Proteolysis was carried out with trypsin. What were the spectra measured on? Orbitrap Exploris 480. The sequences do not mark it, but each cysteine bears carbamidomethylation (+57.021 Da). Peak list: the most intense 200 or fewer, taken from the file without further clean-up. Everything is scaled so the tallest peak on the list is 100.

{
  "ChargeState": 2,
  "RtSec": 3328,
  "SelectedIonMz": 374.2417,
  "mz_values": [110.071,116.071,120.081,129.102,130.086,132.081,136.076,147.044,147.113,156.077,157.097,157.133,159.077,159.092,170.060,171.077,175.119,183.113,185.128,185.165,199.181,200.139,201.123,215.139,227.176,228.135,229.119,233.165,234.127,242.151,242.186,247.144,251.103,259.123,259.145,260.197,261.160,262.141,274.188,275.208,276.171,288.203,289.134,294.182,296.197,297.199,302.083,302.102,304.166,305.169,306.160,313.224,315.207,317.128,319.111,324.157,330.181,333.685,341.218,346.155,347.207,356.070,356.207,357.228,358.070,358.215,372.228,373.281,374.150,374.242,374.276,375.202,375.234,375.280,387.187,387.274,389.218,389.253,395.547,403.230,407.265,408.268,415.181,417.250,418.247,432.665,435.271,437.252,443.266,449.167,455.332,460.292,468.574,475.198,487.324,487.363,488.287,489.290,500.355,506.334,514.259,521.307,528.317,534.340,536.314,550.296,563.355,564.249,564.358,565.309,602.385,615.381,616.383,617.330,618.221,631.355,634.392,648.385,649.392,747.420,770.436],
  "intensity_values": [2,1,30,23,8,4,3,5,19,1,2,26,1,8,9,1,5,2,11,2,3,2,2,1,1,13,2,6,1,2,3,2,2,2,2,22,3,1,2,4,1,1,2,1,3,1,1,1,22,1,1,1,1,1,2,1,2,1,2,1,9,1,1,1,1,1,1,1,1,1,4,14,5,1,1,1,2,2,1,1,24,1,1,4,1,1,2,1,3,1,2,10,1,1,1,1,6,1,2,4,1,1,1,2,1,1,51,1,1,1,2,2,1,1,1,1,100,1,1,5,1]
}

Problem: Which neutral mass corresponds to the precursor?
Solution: The value is 746.469 Da, the product of (m/z − 1.00728) and 2.

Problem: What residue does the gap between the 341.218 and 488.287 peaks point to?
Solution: Taking the difference yields 147.069, in agreement with phenylalanine (F), residue mass 147.068.

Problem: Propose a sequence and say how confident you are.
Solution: IAGVFLK 99%

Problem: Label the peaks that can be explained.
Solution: 147.113 is y1 | 260.197 is y2 | 407.265 is y3 | 506.334 is y4 | 563.355 is y5 | 634.392 is y6 | 185.128 is b2 | 242.151 is b3 | 341.218 is b4 | 488.287 is b5 | 129.102 is y1-H2O | 130.086 is y1-NH3 | 242.186 is y2-H2O | 389.253 is y3-H2O | 157.133 is a2 | 313.224 is a4 | 460.292 is a5 | 374.242 is parent++ | 157.097 is int. GV | 228.135 is int. AGV | 233.165 is int. FL-CO | 247.144 is int. VF | 261.160 is int. FL | 304.166 is int. GVF | 375.202 is int. AGVF | 417.250 is int. GVFL | 120.081 is immonium F | 305.169 is int. GVF isotope | 408.268 is y3 isotope | 489.290 is b5 isotope | 564.358 is y5 isotope